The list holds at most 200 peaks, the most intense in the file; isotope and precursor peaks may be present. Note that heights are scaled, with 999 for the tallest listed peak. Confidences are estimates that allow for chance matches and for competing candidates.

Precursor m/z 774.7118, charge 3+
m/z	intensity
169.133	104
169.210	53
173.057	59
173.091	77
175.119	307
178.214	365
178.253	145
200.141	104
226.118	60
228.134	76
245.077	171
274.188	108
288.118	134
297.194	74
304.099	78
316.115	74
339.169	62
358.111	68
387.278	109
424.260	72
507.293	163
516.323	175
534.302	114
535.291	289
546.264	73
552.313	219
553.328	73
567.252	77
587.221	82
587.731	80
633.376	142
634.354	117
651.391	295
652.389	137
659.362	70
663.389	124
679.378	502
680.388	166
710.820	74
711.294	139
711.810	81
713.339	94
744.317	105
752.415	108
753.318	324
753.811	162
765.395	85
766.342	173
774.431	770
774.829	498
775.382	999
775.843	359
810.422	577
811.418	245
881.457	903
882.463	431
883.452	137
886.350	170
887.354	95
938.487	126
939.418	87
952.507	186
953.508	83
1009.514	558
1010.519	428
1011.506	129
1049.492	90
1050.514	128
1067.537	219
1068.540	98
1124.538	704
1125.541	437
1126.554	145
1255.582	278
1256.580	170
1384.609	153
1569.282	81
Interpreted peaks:
y1 +R 175.119
y2 +V 274.188
y3 +L 387.278
y4 +E 516.323
y5 +Y 679.378
y6 +M 810.422
y7 +A 881.457
y8 +A 952.507
y9 +G 1009.514
y10 +D 1124.538
y11 +M 1255.582
y12 +E 1384.609
b2 +QV 228.134
b6 552.313
b7 +V 651.391
b10 +TAD 938.487
b11 +E 1067.537
b4-NH3 339.169
b6-H2O 534.302
b6-NH3 535.291
b7-H2O 633.376
b7-NH3 634.354
b11-NH3 1050.514
a2 200.141
DG internal 173.057
TA internal 173.091
AGP internal 226.118
DE internal 245.077
TAD internal 288.118
MDG internal 304.099
ADE internal 316.115
b7 iso1 652.389
y5 iso1 680.388
y7 iso1 882.463
y8 iso1 953.508
y9 iso1 1010.519
b11 iso1 1068.540
y10 iso1 1125.541
y10 iso2 1126.554
y11 iso1 1256.580
Hits:
#1 QVAGPVVTADEMDGAAMYELVR, confident
Mods: none
Formula: C99H160N26O34S2
Calculated monoisotopic mass: 2321.1032 Da
Precursor mass error: +4.5 ppm
Backbone bonds with an ion: 15 of 21
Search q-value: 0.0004
From protein: Uncharacterized protein (I4F81_012465, A0ACC3CI98)

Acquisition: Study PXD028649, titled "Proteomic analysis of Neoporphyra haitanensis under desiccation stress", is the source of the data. The sample material stems from Pyropia haitanensis. Peptides were generated by digestion with trypsin. Fragmentation: HCD; instrument: Orbitrap Fusion Lumos.